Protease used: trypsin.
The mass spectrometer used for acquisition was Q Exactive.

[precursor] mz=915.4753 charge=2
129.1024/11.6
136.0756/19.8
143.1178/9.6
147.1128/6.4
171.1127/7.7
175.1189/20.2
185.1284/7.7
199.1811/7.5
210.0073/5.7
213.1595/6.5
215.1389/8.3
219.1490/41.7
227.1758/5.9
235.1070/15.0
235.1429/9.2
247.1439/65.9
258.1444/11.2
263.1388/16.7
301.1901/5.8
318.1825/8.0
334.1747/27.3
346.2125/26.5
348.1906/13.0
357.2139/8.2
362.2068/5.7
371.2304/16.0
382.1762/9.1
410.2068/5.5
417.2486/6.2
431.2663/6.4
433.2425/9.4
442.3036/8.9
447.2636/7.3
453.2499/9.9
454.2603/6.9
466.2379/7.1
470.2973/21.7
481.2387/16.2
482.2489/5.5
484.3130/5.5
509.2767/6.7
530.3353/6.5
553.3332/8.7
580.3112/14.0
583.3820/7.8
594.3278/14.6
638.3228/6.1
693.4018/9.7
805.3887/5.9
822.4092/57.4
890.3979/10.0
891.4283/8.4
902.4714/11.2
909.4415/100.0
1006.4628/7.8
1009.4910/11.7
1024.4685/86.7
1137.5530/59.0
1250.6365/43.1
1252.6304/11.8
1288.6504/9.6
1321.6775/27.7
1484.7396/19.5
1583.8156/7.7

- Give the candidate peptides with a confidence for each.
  {"FVVYALLDSPSATGAYR": "high"}

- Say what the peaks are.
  [(909.4415, "y9+"), (1024.4685, "y10+"), (247.1439, "b2+"), (1137.5530, "y11+"), (822.4092, "y8+"), (1250.6365, "y12+"), (219.1490, "a2+"), (1321.6775, "y13+"), (334.1747, "int. VYA"), (346.2125, "b3+"), (175.1189, "y1+"), (136.0756, "Y immonium"), (1484.7396, "y14+"), (263.1388, "int. VY"), (235.1070, "int. YA"), (580.3112, "b5+"), (348.1906, "int. YAL"), (693.4018, "b6+"), (433.2425, "int. VVYA"), (235.1429, "int. VY-CO"), (891.4283, "y9-H2O+"), (1006.4628, "y10-H2O+"), (185.1284, "int. AL"), (1583.8156, "y15+"), (199.1811, "int. LL-CO"), (466.2379, "y4+"), (509.2767, "b4+"), (638.3228, "y6+"), (805.3887, "y8-NH3+"), (227.1758, "int. LL"), (362.2068, "int. VVY")]

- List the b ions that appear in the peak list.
  b2, b3, b4, b5 and b6.